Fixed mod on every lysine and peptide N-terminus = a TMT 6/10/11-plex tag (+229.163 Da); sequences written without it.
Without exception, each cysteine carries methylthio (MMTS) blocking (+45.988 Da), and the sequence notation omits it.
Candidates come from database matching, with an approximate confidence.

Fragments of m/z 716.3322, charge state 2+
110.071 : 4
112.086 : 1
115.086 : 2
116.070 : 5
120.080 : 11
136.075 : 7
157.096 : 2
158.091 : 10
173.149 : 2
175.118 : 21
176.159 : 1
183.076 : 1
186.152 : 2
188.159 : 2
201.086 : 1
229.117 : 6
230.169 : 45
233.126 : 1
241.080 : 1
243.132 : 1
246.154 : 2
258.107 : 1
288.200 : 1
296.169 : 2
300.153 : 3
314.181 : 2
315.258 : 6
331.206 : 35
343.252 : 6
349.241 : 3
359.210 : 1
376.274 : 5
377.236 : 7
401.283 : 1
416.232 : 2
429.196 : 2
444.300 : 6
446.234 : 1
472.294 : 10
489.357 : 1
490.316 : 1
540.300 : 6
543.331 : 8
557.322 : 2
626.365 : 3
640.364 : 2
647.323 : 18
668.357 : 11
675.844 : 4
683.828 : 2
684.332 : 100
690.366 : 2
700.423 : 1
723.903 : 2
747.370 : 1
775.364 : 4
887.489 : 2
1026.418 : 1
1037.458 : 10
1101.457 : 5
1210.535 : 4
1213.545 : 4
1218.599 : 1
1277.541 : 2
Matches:
* LEAM(+15.99)CFDGVR [99%]
Elemental formula: C57[13C]4H99N14[15N]O18S3
Monoisotopic mass: 1430.6559 Da
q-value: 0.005
Residues whose order the peaks leave open: C5-F6, G8-V9
Ion assignments: 175.12 is y1+ | 331.21 is y3+ | 446.23 is y4+ | 343.25 is b1+ | 472.29 is b2+ | 543.33 is b3+ | 690.37 is b4+ | 1101.46 is b7+ | 158.09 is y1-NH3+ | 314.18 is y3-NH3+ | 626.37 is b4-CH4SO+ | 775.36 is b5-CH4SO+ | 1037.46 is b7-CH4SO+ | 315.26 is a1+ | 444.30 is a2+ | 684.33 is parent-CH4SO++ | 112.09 is immonium R-NH3 | 120.08 is immonium F | 230.17 is cleaved tag

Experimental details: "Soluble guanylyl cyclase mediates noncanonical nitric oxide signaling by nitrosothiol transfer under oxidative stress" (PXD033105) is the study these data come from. Species in the dataset: Mus musculus and Rattus norvegicus. The digestion used trypsin. Spectra were acquired on Q Exactive HF.